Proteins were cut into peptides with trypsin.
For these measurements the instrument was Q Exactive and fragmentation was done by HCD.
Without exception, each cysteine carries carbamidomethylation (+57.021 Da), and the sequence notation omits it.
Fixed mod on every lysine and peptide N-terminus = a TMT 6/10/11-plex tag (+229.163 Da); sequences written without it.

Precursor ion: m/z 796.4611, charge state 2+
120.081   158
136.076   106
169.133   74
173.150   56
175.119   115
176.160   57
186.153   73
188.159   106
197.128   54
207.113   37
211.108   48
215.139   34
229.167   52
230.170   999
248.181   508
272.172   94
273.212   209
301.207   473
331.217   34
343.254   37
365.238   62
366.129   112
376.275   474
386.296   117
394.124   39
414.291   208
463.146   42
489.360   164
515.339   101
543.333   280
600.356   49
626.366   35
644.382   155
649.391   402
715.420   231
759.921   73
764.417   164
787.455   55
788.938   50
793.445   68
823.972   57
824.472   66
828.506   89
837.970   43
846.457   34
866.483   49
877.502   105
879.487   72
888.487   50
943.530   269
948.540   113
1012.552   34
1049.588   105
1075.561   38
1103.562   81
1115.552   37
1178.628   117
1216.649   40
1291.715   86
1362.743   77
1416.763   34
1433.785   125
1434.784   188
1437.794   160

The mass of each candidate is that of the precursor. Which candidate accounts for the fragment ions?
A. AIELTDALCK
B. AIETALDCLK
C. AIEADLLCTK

AIETALDCLK, labeled B.

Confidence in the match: confident
Explained peaks: whole tag at 230.170 | a_1 at 273.212 | b_1 at 301.207 | y_1 at 376.275 | a_2 at 386.296 | b_2 at 414.291 | y_2 at 489.360 | a_3 at 515.339 | b_3 at 543.333 | b_4-H2O at 626.366 | b_4 at 644.382 | y_3 at 649.391 | b_5 at 715.420 | y_4 at 764.417 | parent-H2O(2+) at 787.455 | b_6 at 828.506 | y_5 at 877.502 | b_7 at 943.530 | y_6 at 948.540 | y_7 at 1049.588 | a_8 at 1075.561 | b_8 at 1103.562 | y_8 at 1178.628 | b_9 at 1216.649 | y_9 at 1291.715